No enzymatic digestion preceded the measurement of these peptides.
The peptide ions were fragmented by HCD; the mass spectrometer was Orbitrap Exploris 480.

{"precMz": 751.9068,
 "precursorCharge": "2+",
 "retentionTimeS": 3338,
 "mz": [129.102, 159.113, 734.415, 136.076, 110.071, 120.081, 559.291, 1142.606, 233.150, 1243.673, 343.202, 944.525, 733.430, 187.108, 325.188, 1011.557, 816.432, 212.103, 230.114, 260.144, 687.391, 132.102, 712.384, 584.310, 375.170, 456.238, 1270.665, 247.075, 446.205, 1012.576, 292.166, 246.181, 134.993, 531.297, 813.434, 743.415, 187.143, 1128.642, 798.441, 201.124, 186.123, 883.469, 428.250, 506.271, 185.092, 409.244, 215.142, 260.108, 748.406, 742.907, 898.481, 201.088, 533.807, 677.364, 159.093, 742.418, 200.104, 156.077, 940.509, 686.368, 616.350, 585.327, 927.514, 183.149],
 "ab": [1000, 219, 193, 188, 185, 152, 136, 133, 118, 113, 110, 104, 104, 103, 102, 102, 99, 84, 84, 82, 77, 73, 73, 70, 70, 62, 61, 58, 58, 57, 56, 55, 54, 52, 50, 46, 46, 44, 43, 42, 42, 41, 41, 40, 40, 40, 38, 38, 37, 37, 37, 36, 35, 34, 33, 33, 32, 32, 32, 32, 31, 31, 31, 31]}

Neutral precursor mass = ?
(m/z − 1.00728) × 2 = 1501.799 Da.

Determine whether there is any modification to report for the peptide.
No reportable modification.

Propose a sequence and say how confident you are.
1) MKDAIKPNLMQTL	99%

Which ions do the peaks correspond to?
y1 at 132.10; y2-H2O at 215.14; y2 at 233.15; b2 at 260.14; internal PNL at 325.19; y3-H2O at 343.20; b3 at 375.17; internal KDAI at 428.25; b4 at 446.21; a5 at 531.30; b5 at 559.29; b6 at 687.39; precursor-H2O^2 at 742.91; precursor-H2O^2 M+1 at 743.42; y7 at 816.43; b8 at 898.48; y8 at 944.53; b9 at 1011.56; y10 at 1128.64; b10 at 1142.61; y11 at 1243.67; b11 at 1270.67

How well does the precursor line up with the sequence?
Calculated m/z 751.9071 implies an error of -0.4 ppm.